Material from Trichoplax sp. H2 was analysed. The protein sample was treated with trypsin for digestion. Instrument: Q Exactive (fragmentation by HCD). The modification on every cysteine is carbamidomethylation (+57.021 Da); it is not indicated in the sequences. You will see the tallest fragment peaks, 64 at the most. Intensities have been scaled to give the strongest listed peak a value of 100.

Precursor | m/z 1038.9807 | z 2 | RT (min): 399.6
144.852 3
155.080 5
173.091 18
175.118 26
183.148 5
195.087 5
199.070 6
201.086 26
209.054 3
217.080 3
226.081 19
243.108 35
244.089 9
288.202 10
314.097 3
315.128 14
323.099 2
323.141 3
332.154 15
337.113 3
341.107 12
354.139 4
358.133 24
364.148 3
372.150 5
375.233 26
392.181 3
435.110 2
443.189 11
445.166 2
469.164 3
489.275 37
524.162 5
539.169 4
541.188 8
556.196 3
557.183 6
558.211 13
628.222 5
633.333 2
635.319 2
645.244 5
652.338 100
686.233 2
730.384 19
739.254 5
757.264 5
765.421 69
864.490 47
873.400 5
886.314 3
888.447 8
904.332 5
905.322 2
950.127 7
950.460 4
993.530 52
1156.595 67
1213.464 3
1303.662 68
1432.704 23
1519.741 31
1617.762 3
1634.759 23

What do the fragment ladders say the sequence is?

The precursor at m/z 1038.9807, charge 2+, has a neutral mass of 2075.947 Da.

y ladder from the C-terminus, baseline water + proton = 19.018:
y1 175.118: +156.100 = R
y2 288.202: +113.084 = L/I
y3 375.233: +87.031 = S
y4 489.275: +114.042 = N
y5 652.338: +163.063 = Y
y6 765.421: +113.083 = L/I
y7 864.490: +99.069 = V
y8 993.530: +129.040 = E
y9 1156.595: +163.065 = Y
y10 1303.662: +147.067 = F
y11 1432.704: +129.042 = E
y12 1519.741: +87.037 = S
y13 1634.759: +115.018 = D
Delta (MH+ - last y): 442.20 = an open gap

From the N-terminus, the b series, with one proton (1.007) as its origin:
b2 201.086: +200.079 = possibly A + E (order not shown)
b3 315.128: +114.042 = N
b4 443.189: +128.061 = Q
b5 558.211: +115.022 = D
b6 645.244: +87.033 = S
b 1213.464: +568.220 = an open gap

That gives [200.079 Da]NQDSEFYEVLYNSLR; these steps do not settle the rest. L = Leu or Ile.

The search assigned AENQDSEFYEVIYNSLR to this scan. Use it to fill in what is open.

The gap of 200.079 is AE, calculated 200.080.
Calculated mass 2075.944 Da; observed 2075.947 Da.

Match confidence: high
Fragment matches:
a_2	173.091
y_1	175.118
internal SE-18	199.070
b_2	201.086
internal SE	217.080
internal EN-18	226.081
internal NQ	243.108
internal EN	244.089
y_2	288.202
b_3	315.128
internal ENQ-18	354.139
internal NQD	358.133
internal SEF	364.148
internal ENQ	372.150
y_3	375.233
internal YEV	392.181
b_4	443.189
internal NQDS	445.166
y_4	489.275
b_5-17	541.188
b_5	558.211
b_6-17	628.222
b_6	645.244
y_5	652.338
b_7-17	757.264
y_6	765.421
y_7	864.490
y_14-17^2	873.400
b_8-17	904.332
y_8	993.530
y_9	1156.595
b_10	1213.464
y_10	1303.662
y_11	1432.704
y_12	1519.741
y_13	1634.759